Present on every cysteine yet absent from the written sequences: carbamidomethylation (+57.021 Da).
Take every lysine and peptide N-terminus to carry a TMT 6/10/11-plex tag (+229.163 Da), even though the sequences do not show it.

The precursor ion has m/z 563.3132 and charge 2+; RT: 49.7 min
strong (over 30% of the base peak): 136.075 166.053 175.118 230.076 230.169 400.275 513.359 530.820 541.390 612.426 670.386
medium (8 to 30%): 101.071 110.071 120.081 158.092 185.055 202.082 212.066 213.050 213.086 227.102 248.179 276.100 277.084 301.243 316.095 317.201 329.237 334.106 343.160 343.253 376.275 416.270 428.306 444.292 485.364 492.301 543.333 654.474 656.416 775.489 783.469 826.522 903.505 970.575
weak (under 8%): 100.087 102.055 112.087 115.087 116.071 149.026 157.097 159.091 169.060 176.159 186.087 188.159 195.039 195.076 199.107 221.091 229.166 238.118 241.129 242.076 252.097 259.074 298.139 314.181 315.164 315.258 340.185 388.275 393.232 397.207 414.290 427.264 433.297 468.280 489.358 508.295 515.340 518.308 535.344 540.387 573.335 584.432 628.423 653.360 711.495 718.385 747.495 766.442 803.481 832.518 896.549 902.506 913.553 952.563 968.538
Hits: {"VALVYGQM[Oxidation]": "99%"}
Chemical formula: C48[13C]4H85N10[15N]O14S; Theoretical neutral mass: 1124.6103 Da; Mass error: +1.4 ppm; Backbone bonds with an ion: 7 of 7; Protein: ATP synthase F(1) complex subunit beta, mitochondrial (ATP5F1B, P06576); Residues: 265-272; Precursor neutral mass: 1124.612 Da; Termini: one end was not made by the enzyme
Fragment assignments:
513.36	b3
166.05	y1
230.17	cleaved tag
612.43	b4
136.08	Y immonium
400.28	b2
329.24	b1
775.49	b5
277.08	y2-NH3
101.07	Q immonium
301.24	a1
276.10	y2-H2O
485.36	a3
334.11	y3-NH3
584.43	a4
832.52	b6
102.06	y1-CH4SO
747.50	a5

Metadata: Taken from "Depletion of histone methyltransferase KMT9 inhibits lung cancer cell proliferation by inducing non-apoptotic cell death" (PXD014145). The material is from Homo sapiens. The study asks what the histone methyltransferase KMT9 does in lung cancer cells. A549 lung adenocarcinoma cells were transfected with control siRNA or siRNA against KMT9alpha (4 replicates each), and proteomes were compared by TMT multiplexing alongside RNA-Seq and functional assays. Sample conditions: strain: A549; material: cells; time: 3 days after transfection; medium: DMEM with 10% fetal calf serum; mixed conditions: siControl and siKMT9alpha knock-down, 4 replicates each. Proteins were cut into peptides with trypsin. The instrument in this experiment was Q Exactive; ions were fragmented by HCD.